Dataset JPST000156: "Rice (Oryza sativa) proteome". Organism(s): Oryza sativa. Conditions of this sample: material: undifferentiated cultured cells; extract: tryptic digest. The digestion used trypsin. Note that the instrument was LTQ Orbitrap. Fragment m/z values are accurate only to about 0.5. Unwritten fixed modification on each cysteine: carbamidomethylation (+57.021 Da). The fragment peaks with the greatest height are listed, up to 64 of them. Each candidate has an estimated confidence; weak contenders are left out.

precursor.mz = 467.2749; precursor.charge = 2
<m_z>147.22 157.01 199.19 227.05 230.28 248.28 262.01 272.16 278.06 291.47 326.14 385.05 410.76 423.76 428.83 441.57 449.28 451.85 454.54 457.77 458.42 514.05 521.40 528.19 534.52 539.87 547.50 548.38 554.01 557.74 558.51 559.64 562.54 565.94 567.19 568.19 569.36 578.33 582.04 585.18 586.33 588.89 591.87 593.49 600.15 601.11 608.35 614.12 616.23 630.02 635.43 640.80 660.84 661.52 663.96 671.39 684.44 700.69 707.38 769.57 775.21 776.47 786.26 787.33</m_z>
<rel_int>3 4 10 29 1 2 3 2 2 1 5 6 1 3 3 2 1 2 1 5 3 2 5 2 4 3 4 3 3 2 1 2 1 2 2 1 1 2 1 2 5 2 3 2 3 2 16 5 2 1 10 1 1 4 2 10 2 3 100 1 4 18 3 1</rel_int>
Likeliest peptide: LIVSSGVMK (99%)
Formula: C41H76N10O12S | Mass error: -1.3 ppm | Share of listed intensity explained: 50% | Protein match: OSJNBa0019K04.16 protein (Os04g0574200, A3AWL6) | Protein positions: 201-209 | Organism: Oryza sativa | Neutral mass: 932.535 Da
Explained peaks: 147.22 [y1] | 199.19 [a2] | 227.05 [b2] | 326.14 [b3] | 521.40 [y5] | 608.35 [y6] | 707.38 [y7]